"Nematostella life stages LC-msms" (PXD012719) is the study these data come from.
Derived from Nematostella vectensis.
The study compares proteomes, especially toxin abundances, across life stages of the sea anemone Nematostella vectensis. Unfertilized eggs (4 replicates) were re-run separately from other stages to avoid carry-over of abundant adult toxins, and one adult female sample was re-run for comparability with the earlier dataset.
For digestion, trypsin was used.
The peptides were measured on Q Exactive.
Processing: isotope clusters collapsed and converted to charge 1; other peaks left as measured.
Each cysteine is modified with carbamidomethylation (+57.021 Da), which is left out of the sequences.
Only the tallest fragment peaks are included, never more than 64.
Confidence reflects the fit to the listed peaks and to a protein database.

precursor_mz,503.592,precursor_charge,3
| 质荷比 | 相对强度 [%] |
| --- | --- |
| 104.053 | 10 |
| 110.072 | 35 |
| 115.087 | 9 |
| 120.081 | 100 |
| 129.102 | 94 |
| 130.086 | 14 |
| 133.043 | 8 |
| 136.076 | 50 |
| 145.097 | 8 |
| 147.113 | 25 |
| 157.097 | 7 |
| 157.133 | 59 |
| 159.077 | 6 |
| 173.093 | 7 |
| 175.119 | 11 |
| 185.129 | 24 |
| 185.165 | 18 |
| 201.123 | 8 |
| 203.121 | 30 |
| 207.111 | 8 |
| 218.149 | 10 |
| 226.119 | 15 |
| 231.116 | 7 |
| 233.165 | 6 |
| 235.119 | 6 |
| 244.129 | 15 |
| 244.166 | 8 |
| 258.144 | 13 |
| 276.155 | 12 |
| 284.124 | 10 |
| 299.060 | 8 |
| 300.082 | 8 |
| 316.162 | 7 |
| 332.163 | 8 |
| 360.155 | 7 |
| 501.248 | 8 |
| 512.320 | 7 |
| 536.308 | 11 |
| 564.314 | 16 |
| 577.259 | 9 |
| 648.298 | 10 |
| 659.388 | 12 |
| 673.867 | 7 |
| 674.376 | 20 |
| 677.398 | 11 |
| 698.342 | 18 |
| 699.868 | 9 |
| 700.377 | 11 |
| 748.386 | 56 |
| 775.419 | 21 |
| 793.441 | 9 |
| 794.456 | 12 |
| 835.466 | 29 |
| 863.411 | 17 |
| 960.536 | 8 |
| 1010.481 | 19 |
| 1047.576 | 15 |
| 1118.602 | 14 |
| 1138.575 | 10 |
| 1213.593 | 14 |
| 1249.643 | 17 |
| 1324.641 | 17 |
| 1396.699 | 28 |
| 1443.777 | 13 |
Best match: LAADKFDPDFIEK (prob. 0.99)
Monoisotopic mass: 1507.7559 Da
Explained intensity: 44%
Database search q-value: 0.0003
Protein: PX domain-containing protein (NEMVEDRAFT_v1g246794, A7SQP0)
Location: 107-119
Protein's organism: Nematostella vectensis
Observed mass: 1507.754 Da
Stretches of unproven order: A3-D4, P8-D9, F10-I11
Assignments: 120.081 imm(F), 129.102 y1-H2O, 157.133 a2, 748.386 y6, 147.113 y1, 185.129 b2, 1010.481 y8, 698.342 y12^2, 1324.641 y11, 863.411 y7, 130.086 y1-NH3, 258.144 y2-H2O, 276.155 y2, 536.308 y4, 1138.575 y9, 360.155 int FDP